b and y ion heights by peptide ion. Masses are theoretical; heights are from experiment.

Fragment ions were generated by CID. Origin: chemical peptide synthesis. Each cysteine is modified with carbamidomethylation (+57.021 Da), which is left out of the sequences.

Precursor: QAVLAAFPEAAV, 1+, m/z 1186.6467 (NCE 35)
mz 1069.568 abund 1.000 = b11,
mz 701.398 abund 0.880 = b7,
mz 998.531 abund 0.590 = b10,
mz 633.324 abund 0.210 = y6,
mz 486.256 abund 0.150 = y5,
mz 927.493 abund 0.110 = b9,
mz 554.330 abund 0.100 = b6,
mz 704.361 abund 0.070 = y7,
mz 888.483 abund 0.060 = y9,
mz 775.398 abund 0.040 = y8,
mz 483.293 abund 0.030 = b5,
mz 798.451 abund 0.030 = b8,
mz 987.551 abund 0.020 = y10

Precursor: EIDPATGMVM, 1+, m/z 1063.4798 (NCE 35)
mz 914.429 abund 1.000 = b9,
mz 815.360 abund 0.450 = b8,
mz 706.326 abund 0.250 = y7,
mz 821.353 abund 0.100 = y8,
mz 627.298 abund 0.070 = b6,
mz 609.273 abund 0.060 = y6,
mz 684.320 abund 0.060 = b7,
mz 538.236 abund 0.040 = y5,
mz 437.189 abund 0.020 = y4,
mz 526.251 abund 0.020 = b5

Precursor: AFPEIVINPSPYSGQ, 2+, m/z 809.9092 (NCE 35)
mz 849.374 abund 1.000 = y8,
mz 770.445 abund 0.890 = b7,
mz 735.331 abund 0.510 = y7,
mz 884.488 abund 0.290 = b8,
mz 1061.526 abund 0.250 = y10,
mz 657.361 abund 0.200 = b6,
mz 558.292 abund 0.150 = b5,
mz 962.458 abund 0.150 = y9,
mz 551.246 abund 0.100 = y5,
mz 1068.572 abund 0.090 = b10,
mz 1328.688 abund 0.040 = b12,
mz 1415.721 abund 0.030 = b13,
mz 1472.742 abund 0.030 = b14,
mz 445.208 abund 0.020 = b4,
mz 638.278 abund 0.020 = y6,
mz 1174.610 abund 0.020 = y11

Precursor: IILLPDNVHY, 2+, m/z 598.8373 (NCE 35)
mz 744.331 abund 1.000 = y6,
mz 970.499 abund 0.450 = y8,
mz 340.259 abund 0.440 = b3,
mz 453.344 abund 0.350 = b4,
mz 227.175 abund 0.240 = b2,
mz 857.415 abund 0.190 = y7,
mz 508.300 abund 0.180 = b9^2+,
mz 1015.594 abund 0.070 = b9,
mz 485.753 abund 0.060 = y8^2+,
mz 372.669 abund 0.040 = y6^2+,
mz 182.081 abund 0.030 = y1,
mz 542.295 abund 0.020 = y9^2+,
mz 532.251 abund 0.010 = y4

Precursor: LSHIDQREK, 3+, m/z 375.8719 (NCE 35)
mz 280.661 abund 1.000 = y4^2+,
mz 506.762 abund 0.500 = y8^2+,
mz 566.293 abund 0.460 = b5,
mz 463.246 abund 0.440 = y7^2+,
mz 338.182 abund 0.090 = b3,
mz 201.123 abund 0.070 = b2,
mz 394.717 abund 0.070 = y6^2+,
mz 490.251 abund 0.050 = b8^2+,
mz 347.680 abund 0.030 = b6^2+,
mz 147.113 abund 0.020 = y1,
mz 560.315 abund 0.020 = y4,
mz 675.342 abund 0.020 = y5,
mz 432.257 abund 0.010 = y3

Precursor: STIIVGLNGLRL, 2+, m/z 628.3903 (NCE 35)
mz 562.843 abund 1.000 = b11^2+,
mz 742.457 abund 0.250 = y7,
mz 584.874 abund 0.160 = y11^2+,
mz 841.525 abund 0.130 = y8,
mz 514.324 abund 0.110 = b5,
mz 572.352 abund 0.090 = y5,
mz 288.203 abund 0.080 = y2,
mz 415.255 abund 0.070 = b4,
mz 968.578 abund 0.070 = b10,
mz 458.309 abund 0.060 = y4,
mz 684.429 abund 0.060 = b7,
mz 685.436 abund 0.060 = y6,
mz 571.345 abund 0.050 = b6,
mz 534.350 abund 0.040 = y10^2+,
mz 798.472 abund 0.040 = b8,
mz 954.609 abund 0.040 = y9,
mz 302.171 abund 0.030 = b3,
mz 401.287 abund 0.020 = y3,
mz 477.808 abund 0.020 = y9^2+,
mz 855.493 abund 0.020 = b9

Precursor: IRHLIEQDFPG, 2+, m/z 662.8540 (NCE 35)
mz 1152.616 abund 1.000 = b9,
mz 576.812 abund 0.930 = b9^2+,
mz 503.277 abund 0.390 = b8^2+,
mz 625.338 abund 0.390 = b10^2+,
mz 563.246 abund 0.360 = y5,
mz 633.419 abund 0.360 = b5,
mz 1005.548 abund 0.260 = b8,
mz 520.335 abund 0.150 = b4,
mz 762.462 abund 0.140 = b6,
mz 320.160 abund 0.110 = y3,
mz 890.521 abund 0.080 = b7,
mz 606.312 abund 0.070 = y10^2+,
mz 692.289 abund 0.070 = y6,
mz 1055.516 abund 0.070 = y9,
mz 918.457 abund 0.060 = y8,
mz 270.192 abund 0.040 = b2,
mz 805.373 abund 0.040 = y7,
mz 407.251 abund 0.020 = b3,
mz 528.261 abund 0.020 = y9^2+,
mz 445.764 abund 0.010 = b7^2+